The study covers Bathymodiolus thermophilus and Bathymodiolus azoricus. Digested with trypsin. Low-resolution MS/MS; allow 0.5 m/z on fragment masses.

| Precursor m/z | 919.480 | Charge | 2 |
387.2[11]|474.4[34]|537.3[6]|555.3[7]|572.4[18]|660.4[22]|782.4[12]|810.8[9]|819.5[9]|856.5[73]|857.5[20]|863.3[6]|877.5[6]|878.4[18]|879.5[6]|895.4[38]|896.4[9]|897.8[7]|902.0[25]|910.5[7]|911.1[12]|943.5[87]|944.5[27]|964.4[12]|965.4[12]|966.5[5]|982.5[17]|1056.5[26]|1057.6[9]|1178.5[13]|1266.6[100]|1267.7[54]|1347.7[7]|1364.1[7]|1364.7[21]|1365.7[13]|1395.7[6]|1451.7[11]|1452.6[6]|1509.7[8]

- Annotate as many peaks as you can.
  387.2 [y3]; 474.4 [y4]; 660.4 [y5]; 856.5 [y7]; 943.5 [y8]; 1056.5 [y9]; 1266.6 [y11]; 1395.7 [y12]; 1509.7 [y13]; 819.5 [y14^2]; 863.3 [y15^2]; 572.4 [b5]; 782.4 [b7]; 895.4 [b8]; 982.5 [b9]; 1178.5 [b11]; 1364.7 [b12]; 1451.7 [b13]; 555.3 [b5-NH3]; 877.5 [b8-H2O]; 878.4 [b8-NH3]; 964.4 [b9-H2O]; 1347.7 [b12-NH3]; 910.5 [p-H2O^2]; 857.5 [y7 13C]; 879.5 [b8-NH3 13C]; 896.4 [b8 13C]; 944.5 [y8 13C]; 1057.6 [y9 13C]; 1267.7 [y11 13C]; 1365.7 [b12 13C]; 1452.6 [b13 13C]

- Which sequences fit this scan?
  {"ISQNEPILSPVWSPDR": "99%"}